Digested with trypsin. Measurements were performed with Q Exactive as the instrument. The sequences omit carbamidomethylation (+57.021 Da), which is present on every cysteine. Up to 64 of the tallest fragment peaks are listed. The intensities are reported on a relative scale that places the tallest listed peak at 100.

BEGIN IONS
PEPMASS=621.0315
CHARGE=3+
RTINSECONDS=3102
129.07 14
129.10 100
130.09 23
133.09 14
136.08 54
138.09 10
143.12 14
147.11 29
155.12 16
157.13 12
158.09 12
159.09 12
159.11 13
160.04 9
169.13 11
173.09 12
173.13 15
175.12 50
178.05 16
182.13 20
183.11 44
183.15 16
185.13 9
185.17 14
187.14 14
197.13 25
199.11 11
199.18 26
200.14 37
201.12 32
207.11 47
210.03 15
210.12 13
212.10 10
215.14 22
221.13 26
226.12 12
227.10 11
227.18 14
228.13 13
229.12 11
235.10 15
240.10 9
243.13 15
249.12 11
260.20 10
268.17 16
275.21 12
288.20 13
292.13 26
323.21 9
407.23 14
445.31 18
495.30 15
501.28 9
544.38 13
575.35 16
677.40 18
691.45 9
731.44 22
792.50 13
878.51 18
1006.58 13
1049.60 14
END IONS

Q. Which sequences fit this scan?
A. QVLTALSVEQTFVGLKK
P(correct): 99%

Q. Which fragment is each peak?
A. y(1) at 147.11; y(2) at 275.21; y(4) at 445.31; y(5) at 544.38; y(6) at 691.45; y(7) at 792.50; y(9) at 1049.60; b(2) at 228.13; y(1)-H2O at 129.10; y(1)-NH3 at 130.09; b(2)-H2O at 210.12; b(3)-H2O at 323.21; b(5)-H2O at 495.30; a(2) at 200.14

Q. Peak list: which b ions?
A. b2.

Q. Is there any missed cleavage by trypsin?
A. The peptide has 1, after K16.